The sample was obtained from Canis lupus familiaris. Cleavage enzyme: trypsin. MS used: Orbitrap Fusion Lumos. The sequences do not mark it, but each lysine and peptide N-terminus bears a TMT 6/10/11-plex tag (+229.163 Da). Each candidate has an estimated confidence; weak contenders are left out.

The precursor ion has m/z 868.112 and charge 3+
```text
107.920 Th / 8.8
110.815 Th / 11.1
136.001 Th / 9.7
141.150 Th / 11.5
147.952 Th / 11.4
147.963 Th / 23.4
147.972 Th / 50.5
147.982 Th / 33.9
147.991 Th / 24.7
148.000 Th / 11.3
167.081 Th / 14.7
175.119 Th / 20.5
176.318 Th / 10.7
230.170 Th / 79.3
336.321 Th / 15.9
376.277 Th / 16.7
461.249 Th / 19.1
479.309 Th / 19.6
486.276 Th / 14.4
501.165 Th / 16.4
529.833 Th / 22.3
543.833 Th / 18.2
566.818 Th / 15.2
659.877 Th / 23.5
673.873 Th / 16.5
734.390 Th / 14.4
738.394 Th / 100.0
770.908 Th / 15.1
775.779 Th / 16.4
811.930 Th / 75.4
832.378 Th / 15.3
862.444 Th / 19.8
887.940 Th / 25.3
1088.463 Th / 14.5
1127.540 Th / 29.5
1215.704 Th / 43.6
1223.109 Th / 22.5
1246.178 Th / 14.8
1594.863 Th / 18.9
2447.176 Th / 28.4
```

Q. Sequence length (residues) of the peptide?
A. 17 amino acid residues.

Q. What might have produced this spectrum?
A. LQKEEEMEFIYNENTAR
Probability correct: 99%

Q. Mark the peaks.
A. 738.394: b8++, 230.170: cleaved tag, 811.930: b9++, 1215.704: b6, 1127.540: y9, 175.119: y1, 862.444: parent-NH3+++, 479.309: b4++, 461.249: y4, 543.833: b5++, 673.873: b7++